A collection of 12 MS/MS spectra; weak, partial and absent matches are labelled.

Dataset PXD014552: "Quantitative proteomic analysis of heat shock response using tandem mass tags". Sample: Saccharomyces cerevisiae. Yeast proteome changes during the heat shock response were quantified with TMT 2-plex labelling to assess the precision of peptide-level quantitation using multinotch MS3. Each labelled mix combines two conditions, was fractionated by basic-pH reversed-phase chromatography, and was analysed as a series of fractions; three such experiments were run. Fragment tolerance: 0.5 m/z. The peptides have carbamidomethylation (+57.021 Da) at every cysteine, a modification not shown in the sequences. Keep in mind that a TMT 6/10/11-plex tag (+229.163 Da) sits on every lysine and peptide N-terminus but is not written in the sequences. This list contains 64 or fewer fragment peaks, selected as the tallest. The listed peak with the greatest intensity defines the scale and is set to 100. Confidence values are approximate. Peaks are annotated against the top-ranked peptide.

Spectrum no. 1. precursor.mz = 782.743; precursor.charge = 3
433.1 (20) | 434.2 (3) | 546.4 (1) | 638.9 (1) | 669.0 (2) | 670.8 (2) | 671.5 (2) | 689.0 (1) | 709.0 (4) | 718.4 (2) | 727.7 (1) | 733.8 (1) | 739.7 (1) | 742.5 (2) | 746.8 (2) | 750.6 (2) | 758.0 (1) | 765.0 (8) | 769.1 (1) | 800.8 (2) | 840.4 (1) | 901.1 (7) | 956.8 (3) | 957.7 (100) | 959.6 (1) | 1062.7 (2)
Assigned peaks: no assignments
Potential peptides: not identified
Observed mass: 2345.207 Da

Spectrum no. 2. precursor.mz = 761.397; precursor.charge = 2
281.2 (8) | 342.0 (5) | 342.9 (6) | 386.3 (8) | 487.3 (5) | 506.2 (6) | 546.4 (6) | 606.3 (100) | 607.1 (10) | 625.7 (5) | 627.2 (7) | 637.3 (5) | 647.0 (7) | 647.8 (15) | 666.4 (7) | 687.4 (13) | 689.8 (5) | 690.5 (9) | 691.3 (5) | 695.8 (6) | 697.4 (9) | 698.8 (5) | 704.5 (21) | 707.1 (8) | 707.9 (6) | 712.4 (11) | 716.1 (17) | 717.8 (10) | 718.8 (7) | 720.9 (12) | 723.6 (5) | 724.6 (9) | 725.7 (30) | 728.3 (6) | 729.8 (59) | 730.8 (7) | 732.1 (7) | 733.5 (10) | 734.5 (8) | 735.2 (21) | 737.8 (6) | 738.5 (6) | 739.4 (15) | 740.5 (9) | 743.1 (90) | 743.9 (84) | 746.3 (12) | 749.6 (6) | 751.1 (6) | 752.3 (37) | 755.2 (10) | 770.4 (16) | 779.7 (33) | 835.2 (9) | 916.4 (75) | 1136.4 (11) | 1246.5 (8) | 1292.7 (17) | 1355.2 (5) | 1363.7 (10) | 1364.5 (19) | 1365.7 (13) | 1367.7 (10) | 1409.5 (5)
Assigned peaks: [(386.3, "b2"), (487.3, "b3"), (546.4, "a4"), (606.3, "y5"), (607.1, "y5 iso1"), (687.4, "b5"), (752.3, "precursor-H2O++"), (835.2, "y7"), (916.4, "b7"), (1136.4, "y10"), (1246.5, "b10")]
Potential peptides: {"GVTSLNDCGLTR": "secure"}
PTMs: only the fixed ones; Protein: Intermembrane lipid transfer protein VPS13 (VPS13, Q07878); Location: 1418-1429; Taxon: Saccharomyces cerevisiae; Observed mass: 1520.779 Da

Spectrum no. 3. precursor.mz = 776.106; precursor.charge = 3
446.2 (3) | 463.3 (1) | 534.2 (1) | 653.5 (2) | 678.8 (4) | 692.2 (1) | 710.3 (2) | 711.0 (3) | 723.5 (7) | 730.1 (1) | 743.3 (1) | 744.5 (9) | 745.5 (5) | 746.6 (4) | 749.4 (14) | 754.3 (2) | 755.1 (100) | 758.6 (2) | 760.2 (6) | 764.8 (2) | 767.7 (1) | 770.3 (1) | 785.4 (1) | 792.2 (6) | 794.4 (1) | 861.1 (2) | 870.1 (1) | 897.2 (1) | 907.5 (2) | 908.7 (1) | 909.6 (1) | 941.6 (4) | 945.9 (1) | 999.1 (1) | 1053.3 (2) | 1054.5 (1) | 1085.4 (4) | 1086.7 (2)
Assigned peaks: no assignments
Potential peptides: none found
Observed mass: 2325.296 Da

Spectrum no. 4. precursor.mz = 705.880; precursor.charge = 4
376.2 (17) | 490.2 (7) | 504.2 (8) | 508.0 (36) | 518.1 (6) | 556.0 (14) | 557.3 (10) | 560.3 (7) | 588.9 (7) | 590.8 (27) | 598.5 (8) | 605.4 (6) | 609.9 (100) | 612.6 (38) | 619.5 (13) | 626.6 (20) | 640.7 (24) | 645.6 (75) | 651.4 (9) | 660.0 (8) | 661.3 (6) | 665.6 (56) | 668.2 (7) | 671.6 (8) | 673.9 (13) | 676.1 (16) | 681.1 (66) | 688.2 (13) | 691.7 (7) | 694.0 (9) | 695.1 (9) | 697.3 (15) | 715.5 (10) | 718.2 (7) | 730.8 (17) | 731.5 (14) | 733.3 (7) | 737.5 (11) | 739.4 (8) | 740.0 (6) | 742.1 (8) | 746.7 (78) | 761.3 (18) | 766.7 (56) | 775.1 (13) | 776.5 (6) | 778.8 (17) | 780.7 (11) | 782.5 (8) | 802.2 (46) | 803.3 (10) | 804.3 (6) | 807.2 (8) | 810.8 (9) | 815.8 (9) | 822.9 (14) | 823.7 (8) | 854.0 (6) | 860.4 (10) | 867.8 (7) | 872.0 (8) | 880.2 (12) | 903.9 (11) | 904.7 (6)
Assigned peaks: [(508.0, "b8++"), (609.9, "y9++"), (645.6, "y10++"), (665.6, "b11++"), (673.9, "y17+++"), (681.1, "y11++"), (715.5, "b5"), (746.7, "y12++"), (766.7, "b13++"), (802.2, "b14++"), (860.4, "y14++"), (903.9, "y15++")]
Potential peptides: {"SLDGISLVSDIMAAPDACAATKR": "secure"}
PTMs: only the fixed ones; Protein: Thiamine biosynthetic bifunctional enzyme (THI6, P41835); Location: 202-224; Taxon: Saccharomyces cerevisiae; Observed mass: 2819.491 Da

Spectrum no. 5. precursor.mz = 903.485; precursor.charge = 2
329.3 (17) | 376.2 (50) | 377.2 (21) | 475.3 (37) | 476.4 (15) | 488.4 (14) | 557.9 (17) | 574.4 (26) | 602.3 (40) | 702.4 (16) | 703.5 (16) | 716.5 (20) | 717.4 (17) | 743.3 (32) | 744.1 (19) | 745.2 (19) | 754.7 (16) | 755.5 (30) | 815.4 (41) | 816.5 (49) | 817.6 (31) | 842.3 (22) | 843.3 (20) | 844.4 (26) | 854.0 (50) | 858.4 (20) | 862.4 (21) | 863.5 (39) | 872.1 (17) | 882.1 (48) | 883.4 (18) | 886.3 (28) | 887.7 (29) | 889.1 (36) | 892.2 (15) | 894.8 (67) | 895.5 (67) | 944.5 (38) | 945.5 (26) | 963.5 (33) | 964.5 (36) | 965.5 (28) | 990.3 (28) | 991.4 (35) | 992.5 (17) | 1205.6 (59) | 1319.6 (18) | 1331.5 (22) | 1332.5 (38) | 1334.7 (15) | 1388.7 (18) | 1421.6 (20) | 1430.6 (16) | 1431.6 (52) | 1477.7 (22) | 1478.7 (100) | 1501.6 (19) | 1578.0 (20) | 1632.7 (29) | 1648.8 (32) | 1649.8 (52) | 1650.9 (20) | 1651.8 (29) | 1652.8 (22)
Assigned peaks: [(329.3, "b1"), (488.4, "y4"), (574.4, "a4"), (602.3, "b4"), (702.4, "y6"), (716.5, "b5"), (815.4, "b6"), (844.4, "y7-H2O"), (862.4, "y7"), (894.8, "precursor-H2O++"), (944.5, "b7"), (945.5, "b7 iso1"), (991.4, "y8"), (992.5, "y8 iso1"), (1205.6, "b9"), (1388.7, "b11-NH3"), (1477.7, "y13"), (1501.6, "b12-NH3")]
Potential peptides: {"VGSENVECTISILR": "secure"}
PTMs: only the fixed ones; Protein: Transcription regulatory protein SNF12 (SNF12, P53628); Location: 286-299; Taxon: Saccharomyces cerevisiae; Observed mass: 1804.955 Da

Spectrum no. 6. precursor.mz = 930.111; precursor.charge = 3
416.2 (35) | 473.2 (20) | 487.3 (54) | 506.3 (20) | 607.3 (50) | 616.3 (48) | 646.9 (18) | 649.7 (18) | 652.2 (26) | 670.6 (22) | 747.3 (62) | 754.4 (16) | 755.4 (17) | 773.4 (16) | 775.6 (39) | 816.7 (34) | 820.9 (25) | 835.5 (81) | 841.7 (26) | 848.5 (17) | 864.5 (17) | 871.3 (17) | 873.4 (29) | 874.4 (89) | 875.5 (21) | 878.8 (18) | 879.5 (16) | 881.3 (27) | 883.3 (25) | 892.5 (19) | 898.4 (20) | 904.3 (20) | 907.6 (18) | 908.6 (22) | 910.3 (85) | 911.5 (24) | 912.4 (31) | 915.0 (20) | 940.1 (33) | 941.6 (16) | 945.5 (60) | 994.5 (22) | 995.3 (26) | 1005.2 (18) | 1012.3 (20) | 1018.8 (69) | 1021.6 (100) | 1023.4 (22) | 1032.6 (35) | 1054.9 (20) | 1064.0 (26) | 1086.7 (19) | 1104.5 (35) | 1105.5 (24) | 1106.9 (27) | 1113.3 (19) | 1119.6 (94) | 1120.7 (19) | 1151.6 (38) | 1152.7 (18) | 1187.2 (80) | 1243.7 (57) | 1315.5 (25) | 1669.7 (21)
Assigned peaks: [(416.2, "y3"), (473.2, "b7++"), (487.3, "y4"), (506.3, "b2"), (607.3, "b3"), (616.3, "y5"), (747.3, "y6"), (835.5, "y13++"), (874.4, "b6"), (875.5, "b6 iso1"), (878.8, "y14++"), (883.3, "b14++"), (892.5, "y7-H2O"), (910.3, "y7"), (911.5, "y7 iso1"), (940.1, "b15++"), (945.5, "b7"), (1021.6, "b16++"), (1023.4, "y8"), (1032.6, "b8"), (1119.6, "b9"), (1120.7, "b9 iso1"), (1151.6, "b18++"), (1187.2, "b19++"), (1243.7, "b20++"), (1669.7, "y13")]
Potential peptides: {"FETPGIASSPECMELYMEALQR": "secure"}
PTMs: only the fixed ones; Protein: Mitochondrial inner membrane i-AAA protease supercomplex subunit YME1 (YME1, P32795); Location: 141-162; Taxon: Saccharomyces cerevisiae; Observed mass: 2787.311 Da

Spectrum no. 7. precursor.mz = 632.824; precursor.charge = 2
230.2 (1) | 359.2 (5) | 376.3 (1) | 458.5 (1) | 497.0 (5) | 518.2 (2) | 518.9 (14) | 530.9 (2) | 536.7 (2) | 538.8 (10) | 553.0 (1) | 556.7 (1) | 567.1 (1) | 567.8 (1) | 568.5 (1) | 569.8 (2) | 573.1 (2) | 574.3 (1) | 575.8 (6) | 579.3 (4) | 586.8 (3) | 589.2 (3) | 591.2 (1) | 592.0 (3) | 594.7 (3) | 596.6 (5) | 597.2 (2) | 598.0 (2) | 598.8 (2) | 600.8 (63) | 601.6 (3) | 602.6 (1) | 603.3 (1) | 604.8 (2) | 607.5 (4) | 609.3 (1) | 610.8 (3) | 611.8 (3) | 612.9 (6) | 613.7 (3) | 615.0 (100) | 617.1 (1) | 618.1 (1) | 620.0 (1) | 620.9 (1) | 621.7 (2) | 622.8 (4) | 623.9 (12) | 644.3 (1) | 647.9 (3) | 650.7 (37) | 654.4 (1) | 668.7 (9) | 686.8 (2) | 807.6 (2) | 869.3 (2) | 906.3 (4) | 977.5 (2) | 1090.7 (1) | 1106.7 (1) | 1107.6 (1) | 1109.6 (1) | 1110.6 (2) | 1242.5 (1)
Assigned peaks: no assignments
Potential peptides: no peptide assigned
Observed mass: 1263.633 Da

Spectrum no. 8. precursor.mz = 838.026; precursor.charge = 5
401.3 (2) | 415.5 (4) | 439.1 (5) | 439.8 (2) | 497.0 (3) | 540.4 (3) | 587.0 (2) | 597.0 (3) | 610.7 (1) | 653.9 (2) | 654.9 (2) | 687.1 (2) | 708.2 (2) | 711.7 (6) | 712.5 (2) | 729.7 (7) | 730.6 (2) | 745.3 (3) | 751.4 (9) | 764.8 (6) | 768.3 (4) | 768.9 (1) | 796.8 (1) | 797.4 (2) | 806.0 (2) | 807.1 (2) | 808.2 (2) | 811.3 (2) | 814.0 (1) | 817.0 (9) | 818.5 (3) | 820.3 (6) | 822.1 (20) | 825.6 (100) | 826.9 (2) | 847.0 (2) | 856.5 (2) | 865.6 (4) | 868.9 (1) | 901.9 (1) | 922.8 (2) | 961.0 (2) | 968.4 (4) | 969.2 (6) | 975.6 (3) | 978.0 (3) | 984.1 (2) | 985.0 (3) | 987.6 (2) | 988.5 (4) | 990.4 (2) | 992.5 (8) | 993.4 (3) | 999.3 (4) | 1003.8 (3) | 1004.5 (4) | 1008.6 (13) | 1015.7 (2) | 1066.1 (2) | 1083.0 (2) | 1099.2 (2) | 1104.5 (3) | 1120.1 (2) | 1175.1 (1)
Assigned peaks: [(751.4, "y16+++")]
Potential peptides: {"KLEYSINDNEGVDEGKDANGNPM(+15.99)DEKSER": "secure"}
PTMs: oxidation on M23; Protein: Alpha-1,3-mannosyltransferase MNN1 (MNN1, P39106); Location: 143-171; Taxon: Saccharomyces cerevisiae; Observed mass: 4185.094 Da

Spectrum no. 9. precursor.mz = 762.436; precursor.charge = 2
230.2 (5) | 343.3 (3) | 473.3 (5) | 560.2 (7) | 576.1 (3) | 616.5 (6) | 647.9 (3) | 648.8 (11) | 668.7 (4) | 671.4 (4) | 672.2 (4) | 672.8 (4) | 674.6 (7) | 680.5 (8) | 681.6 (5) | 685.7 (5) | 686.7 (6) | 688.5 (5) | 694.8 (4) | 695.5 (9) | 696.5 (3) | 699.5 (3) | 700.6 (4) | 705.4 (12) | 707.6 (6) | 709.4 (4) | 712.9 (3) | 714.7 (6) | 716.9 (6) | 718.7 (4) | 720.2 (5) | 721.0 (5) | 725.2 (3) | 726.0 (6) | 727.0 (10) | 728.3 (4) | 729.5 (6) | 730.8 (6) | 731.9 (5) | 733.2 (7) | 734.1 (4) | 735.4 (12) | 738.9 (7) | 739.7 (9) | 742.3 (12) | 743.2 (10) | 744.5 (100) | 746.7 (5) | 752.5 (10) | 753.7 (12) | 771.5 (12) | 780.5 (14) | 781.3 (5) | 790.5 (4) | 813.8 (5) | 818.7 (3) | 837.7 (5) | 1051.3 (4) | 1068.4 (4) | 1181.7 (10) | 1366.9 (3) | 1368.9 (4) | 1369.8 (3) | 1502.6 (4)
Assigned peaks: no assignments
Potential peptides: not identified
Observed mass: 1522.857 Da

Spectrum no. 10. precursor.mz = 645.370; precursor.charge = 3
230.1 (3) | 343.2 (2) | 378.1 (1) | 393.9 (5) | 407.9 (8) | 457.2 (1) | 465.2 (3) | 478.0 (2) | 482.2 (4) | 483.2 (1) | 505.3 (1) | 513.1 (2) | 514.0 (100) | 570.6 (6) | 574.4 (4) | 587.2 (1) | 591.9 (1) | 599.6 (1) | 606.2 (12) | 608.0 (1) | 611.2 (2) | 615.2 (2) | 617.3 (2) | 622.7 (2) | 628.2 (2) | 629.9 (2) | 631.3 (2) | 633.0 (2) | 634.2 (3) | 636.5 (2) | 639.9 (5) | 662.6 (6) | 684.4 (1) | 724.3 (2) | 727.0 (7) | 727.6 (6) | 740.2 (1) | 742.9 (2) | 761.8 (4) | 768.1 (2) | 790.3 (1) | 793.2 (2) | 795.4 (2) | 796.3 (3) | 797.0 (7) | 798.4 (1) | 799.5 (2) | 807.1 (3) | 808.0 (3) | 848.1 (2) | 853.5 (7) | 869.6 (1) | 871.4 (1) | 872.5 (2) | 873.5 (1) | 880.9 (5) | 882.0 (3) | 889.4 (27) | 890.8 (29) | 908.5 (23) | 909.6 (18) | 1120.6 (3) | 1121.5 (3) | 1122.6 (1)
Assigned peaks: [(407.9, "b3++"), (465.2, "y3-NH3"), (482.2, "y3"), (483.2, "y3 iso1"), (514.0, "b5++"), (570.6, "b6++"), (606.2, "b7++"), (611.2, "y4"), (662.6, "b8++"), (724.3, "y5"), (727.0, "b9++"), (795.4, "y6"), (807.1, "b10++"), (908.5, "y7"), (1120.6, "y9")]
Potential peptides: {"LNKPDIAIECFR": "secure"}
PTMs: only the fixed ones; Protein: Coatomer subunit alpha (COP1, P53622); Location: 1003-1014; Taxon: Saccharomyces cerevisiae; Observed mass: 1933.088 Da

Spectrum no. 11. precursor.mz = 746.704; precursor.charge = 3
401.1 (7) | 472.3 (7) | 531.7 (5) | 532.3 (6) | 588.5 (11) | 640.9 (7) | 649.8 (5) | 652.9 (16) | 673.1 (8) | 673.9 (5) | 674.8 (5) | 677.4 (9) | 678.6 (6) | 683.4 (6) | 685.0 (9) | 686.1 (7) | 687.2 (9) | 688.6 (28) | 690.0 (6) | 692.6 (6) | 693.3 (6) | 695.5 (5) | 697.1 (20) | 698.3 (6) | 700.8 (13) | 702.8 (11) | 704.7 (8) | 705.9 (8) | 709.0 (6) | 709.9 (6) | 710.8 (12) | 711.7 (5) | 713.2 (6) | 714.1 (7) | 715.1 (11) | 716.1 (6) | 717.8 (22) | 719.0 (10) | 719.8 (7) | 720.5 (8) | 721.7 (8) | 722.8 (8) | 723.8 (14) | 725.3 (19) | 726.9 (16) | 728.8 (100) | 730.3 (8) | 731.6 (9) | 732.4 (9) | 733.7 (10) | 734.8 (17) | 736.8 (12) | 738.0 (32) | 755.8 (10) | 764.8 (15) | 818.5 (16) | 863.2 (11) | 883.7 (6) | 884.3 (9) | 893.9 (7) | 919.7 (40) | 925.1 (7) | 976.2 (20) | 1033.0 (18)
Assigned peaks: no assignments
Potential peptides: no peptide assigned
Observed mass: 2237.090 Da

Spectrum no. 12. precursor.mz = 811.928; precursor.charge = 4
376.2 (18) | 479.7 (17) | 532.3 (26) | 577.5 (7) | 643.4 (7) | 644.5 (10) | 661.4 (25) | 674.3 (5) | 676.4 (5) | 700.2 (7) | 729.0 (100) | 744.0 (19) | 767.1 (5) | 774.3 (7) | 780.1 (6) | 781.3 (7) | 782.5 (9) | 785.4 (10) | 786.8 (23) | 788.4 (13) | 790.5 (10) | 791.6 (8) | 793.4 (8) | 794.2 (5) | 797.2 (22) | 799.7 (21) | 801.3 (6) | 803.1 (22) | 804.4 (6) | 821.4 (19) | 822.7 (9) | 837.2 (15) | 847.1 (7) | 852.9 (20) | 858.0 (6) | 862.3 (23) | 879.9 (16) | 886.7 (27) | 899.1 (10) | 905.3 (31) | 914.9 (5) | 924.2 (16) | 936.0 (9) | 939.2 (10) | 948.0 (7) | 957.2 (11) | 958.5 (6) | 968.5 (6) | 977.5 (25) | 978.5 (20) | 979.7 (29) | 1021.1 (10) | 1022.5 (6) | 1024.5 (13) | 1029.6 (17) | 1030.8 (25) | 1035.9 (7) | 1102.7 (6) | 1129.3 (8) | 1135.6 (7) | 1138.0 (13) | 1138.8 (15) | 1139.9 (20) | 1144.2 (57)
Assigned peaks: [(376.2, "y1"), (479.7, "y6++"), (532.3, "y3"), (643.4, "y4-H2O"), (661.4, "y4"), (674.3, "b4"), (744.0, "b9++ or y15+++"), (786.8, "y12++ or y16+++"), (788.4, "b5"), (804.4, "y5-NH3"), (821.4, "y5"), (837.2, "b10++"), (862.3, "b18+++"), (879.9, "y13++"), (886.7, "b11++"), (905.3, "b19+++"), (958.5, "y6"), (979.7, "b13++"), (1144.2, "b16++")]
Potential peptides: {"DSLENVQNKWVGEITDHCEGVK": "secure"}
PTMs: only the fixed ones; Protein: GTP-binding protein RHO3 (RHO3, Q00245); Location: 101-122; Taxon: Saccharomyces cerevisiae; Observed mass: 3243.683 Da